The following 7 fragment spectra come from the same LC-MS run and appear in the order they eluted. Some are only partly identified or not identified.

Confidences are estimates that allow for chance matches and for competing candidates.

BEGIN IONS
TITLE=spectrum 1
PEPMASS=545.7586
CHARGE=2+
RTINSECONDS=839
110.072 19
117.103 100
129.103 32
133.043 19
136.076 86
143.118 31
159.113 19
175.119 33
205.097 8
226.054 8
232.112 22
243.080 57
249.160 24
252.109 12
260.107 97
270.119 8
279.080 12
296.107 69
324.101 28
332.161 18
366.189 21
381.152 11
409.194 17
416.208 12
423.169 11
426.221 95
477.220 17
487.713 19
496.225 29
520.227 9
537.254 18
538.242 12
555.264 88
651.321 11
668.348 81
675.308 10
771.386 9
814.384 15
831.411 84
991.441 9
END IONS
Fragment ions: imm. H 110.072, imm. C(cam) 133.043, imm. Y 136.076, y1 175.119, a2 232.112, int GH[+57.0215] 252.109, b2 260.107, int C[+57.0215]Y-CO 296.107, int C[+57.0215]Y 324.101, int EGH[+57.0215] 381.152, y3-NH3 409.194, y6^2 416.208, b3 423.169, y3 426.221, y7-NH3^2 487.713, y7^2 496.225, y4-H2O 537.254, y4-NH3 538.242, y4 555.264, y5-NH3 651.321, y5 668.348, y6-NH3 814.384, y6 831.411, y7 991.441
Best match: VC[+57.0215]YIEGH[+57.0215]R
Confidence: leaning
Alternatives: -

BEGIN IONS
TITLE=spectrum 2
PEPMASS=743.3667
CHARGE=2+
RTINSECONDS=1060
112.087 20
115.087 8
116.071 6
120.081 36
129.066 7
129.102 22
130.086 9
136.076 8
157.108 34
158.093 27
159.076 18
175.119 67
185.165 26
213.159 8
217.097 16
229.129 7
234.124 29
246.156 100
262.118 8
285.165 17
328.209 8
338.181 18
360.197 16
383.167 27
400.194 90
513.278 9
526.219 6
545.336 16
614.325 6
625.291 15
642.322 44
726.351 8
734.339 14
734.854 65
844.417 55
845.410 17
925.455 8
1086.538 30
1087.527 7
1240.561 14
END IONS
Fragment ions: imm. R-NH3 112.087, y1-H2O 157.108, y1-NH3 158.093, y1 175.119, y2-NH3 229.129, y2 246.156, b2 285.165, b3-NH3 383.167, b3 400.194, b4 513.278, a5 614.325, b5-NH3 625.291, b5 642.322, precursor-NH3^2 734.854, y7 844.417, y9 1086.538
Best match: RQDLEPSVE[+57.0215]EAR
Confidence: doubtful
Alternatives: RQDLEPSVEE[+57.0215]AR (doubtful)

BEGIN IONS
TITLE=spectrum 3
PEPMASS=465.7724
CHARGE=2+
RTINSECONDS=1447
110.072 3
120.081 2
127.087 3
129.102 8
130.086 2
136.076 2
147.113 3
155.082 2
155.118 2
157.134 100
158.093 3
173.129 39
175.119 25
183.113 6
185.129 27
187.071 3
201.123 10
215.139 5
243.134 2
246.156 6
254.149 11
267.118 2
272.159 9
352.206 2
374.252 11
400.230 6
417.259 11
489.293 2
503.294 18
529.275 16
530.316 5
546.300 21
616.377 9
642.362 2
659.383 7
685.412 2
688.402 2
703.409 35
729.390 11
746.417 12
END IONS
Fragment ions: a2 157.134, y1-NH3 158.093, int LS-CO 173.129, y1 175.119, int LS-H2O 183.113, b2 185.129, int LS 201.123, int LE-CO 215.139, int LE 243.134, y2 246.156, b3-H2O 254.149, b3 272.159, y3-NH3 400.230, y3 417.259, y4-NH3 529.275, y4 546.300, y5-NH3 642.362, y5 659.383, y6-NH3 729.390, y6 746.417
Best match: ALSLEK[+43.0058]AR
Confidence: fairly confident
Alternatives: -

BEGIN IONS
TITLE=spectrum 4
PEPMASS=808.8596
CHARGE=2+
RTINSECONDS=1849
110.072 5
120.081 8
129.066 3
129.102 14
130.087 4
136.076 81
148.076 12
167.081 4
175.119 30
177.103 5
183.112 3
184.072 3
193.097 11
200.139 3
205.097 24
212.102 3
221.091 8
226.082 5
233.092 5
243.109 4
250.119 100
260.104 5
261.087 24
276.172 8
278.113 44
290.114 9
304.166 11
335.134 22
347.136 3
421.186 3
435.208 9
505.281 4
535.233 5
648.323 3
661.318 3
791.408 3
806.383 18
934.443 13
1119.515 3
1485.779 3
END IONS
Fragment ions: none
Best match: none found

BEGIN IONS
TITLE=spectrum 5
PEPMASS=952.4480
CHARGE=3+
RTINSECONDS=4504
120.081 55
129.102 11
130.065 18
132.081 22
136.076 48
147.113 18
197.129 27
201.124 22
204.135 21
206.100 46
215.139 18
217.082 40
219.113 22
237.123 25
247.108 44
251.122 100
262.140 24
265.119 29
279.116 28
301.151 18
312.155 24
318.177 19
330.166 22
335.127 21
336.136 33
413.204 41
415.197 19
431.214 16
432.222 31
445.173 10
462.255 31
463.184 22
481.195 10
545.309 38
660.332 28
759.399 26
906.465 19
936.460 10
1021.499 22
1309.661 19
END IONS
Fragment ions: imm. F 120.081, y1-H2O 129.102, imm. Y 136.076, y1 147.113, int IT-H2O 197.129, int SI 201.124, y2 204.135, int IT 215.139, a2 251.122, b2 279.116, y3-NH3 301.151, y3 318.177, b3 336.136, y4-NH3 415.197, y4 432.222, b4-H2O 481.195, y5 545.309, y6 660.332, y7 759.399, y8 906.465, y9 1021.499
Best match: MFGYNGWAHSITQQNVDFVDLNNGK
Confidence: fairly confident
Alternatives: -

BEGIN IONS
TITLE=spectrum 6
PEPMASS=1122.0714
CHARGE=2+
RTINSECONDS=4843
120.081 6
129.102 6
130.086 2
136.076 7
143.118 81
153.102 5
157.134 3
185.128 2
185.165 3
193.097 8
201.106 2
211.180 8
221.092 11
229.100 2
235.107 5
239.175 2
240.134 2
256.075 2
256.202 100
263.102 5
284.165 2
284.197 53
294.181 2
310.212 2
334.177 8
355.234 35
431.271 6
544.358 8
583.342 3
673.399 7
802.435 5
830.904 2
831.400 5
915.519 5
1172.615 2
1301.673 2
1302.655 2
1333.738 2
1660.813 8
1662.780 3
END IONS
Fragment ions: y1-H2O 129.102, y1-NH3 130.086, a1 143.118, int LA-CO 157.134, int LA 185.128, int PM-CO 201.106, int PM 229.100, a2 256.202, b2 284.197, b3 355.234, y3 431.271, y4 544.358, b5 583.342, y5 673.399, y6 802.435, y13^2 830.904, y7 915.519, y9 1172.615, y10 1301.673, y13 1660.813
Best match: [+57.0215]-LLALDPMMEQEIEEIRQK
Confidence: leaning
Alternatives: -

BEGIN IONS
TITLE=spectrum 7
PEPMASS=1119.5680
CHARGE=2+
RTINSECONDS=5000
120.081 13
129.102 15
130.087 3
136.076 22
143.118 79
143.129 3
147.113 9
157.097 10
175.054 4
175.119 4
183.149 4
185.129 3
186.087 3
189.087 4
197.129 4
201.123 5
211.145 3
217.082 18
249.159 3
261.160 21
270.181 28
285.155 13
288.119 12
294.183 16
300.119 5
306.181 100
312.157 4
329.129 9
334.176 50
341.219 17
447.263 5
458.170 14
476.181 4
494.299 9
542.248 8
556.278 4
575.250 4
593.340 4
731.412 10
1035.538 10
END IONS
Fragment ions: imm. F 120.081, y1-H2O 129.102, y1-NH3 130.087, imm. Y 136.076, a1 143.118, y1 147.113, int NA 186.087, int SE-CO 189.087, int LS 201.123, int SE 217.082, int IF 261.160, int IGN 285.155, y2 294.183, int PSD 300.119, a2 306.181, b2 334.176, b3 447.263, y4 494.299, int PSDLE 542.248, b6 731.412, y9 1035.538
Best match: [+57.0215]-LYIGNLSENAAPSDLESIFK
Confidence: tentative
Alternatives: -

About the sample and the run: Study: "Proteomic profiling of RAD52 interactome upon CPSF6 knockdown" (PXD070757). Sample from Homo sapiens. Sample conditions: strain: HEK293T; material: cells; treatment: RAD52-FLAG bait; extract: anti-FLAG immunoprecipitation. Protease used: trypsin. The instrument in this experiment was Q Exactive; ions were fragmented by HCD.